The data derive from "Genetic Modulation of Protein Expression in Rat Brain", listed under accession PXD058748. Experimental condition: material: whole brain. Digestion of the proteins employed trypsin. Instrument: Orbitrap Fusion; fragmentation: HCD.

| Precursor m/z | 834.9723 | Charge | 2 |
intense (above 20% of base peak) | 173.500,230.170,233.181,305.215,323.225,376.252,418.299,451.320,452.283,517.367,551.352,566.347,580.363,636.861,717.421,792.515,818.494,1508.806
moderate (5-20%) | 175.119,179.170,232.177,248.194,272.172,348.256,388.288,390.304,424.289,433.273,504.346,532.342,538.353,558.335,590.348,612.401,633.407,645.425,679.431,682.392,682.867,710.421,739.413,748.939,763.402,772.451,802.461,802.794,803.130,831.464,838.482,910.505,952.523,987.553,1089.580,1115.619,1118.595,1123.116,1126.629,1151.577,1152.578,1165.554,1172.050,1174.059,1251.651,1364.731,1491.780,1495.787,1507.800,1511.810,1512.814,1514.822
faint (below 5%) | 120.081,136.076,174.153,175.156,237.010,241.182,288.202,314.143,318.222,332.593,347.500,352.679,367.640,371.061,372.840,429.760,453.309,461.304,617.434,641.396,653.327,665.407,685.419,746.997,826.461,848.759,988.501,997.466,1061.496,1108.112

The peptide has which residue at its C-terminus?
It is lysine (K).

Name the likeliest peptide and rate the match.
[+304.2071]-FVMGVNHEK[+304.2071], confident, 99%

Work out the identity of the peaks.
* 451.320 = y1
* 305.215 = tag ion
* 580.363 = y2
* 452.283 = b1
* 551.352 = b2
* 717.421 = y3
* 952.523 = b6
* 831.464 = y4
* 739.413 = b4
* 838.482 = b5
* 682.392 = b3
* 424.289 = a1
* 987.553 = y6
* 1089.580 = b7
* 1118.595 = y7
* 826.461 = precursor-NH3²⁺
* 120.081 = imm F

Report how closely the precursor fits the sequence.
The calculated m/z is 834.9730, so the error is -0.8 ppm.

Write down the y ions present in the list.
y1, y2, y3, y4, y6 and y7.

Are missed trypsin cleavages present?
Zero.